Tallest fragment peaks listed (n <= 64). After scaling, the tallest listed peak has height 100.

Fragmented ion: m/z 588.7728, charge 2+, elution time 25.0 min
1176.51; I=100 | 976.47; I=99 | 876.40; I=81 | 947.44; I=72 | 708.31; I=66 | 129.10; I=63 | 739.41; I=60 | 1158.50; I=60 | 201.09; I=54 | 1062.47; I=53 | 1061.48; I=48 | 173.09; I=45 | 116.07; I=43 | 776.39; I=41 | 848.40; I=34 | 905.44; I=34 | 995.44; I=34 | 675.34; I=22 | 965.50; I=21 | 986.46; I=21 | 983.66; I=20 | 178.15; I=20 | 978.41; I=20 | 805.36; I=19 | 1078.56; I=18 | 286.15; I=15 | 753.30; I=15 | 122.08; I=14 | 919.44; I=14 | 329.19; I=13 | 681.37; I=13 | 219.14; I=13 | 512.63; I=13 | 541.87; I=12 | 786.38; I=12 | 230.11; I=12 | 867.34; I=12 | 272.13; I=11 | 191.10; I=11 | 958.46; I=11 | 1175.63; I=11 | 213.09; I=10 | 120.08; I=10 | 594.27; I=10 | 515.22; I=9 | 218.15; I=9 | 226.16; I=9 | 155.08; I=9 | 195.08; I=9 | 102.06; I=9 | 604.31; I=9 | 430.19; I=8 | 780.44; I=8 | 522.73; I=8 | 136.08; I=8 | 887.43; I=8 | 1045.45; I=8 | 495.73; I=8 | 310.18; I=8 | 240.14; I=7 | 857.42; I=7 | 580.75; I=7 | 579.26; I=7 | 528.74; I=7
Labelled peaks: 102.06 (immonium E), 116.07 (y1), 173.09 (a2), 201.09 (b2), 213.09 (y2-NH3), 230.11 (y2), 240.14 (int(PAA)), 430.19 (b8-NH3 2+), 522.73 (b10-NH3 2+), 594.27 (b5), 708.31 (b6), 805.36 (b7), 848.40 (y8), 876.40 (b8), 919.44 (a9), 947.44 (b9), 1061.48 (b10)
ID: AEQQHNPAANP [very strong, 99%]
Elemental formula: C48H73N17O18
Error: -0.8 ppm
Bonds covered: 8 of 10
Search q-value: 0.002
Species: Homo sapiens
Precursor neutral mass: 1175.531 Da

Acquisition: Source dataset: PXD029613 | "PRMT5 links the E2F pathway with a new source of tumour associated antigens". Sample species: Homo sapiens. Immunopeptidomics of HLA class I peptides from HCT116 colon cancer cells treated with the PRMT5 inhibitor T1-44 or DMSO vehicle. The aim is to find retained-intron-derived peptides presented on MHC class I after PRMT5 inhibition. HLA class I complexes immunoprecipitated with W6/32 antibody, eluted with acetic acid, peptides separated on ProSwift RP-1S into two pooled fractions (even/odd), label-free, Orbitrap Fusion Lumos. Sample details: strain: HCT116; material: colon cancer cells. Digestion: none; peptides measured without protease treatment. Tandem mass spectra were obtained on Orbitrap Fusion Lumos.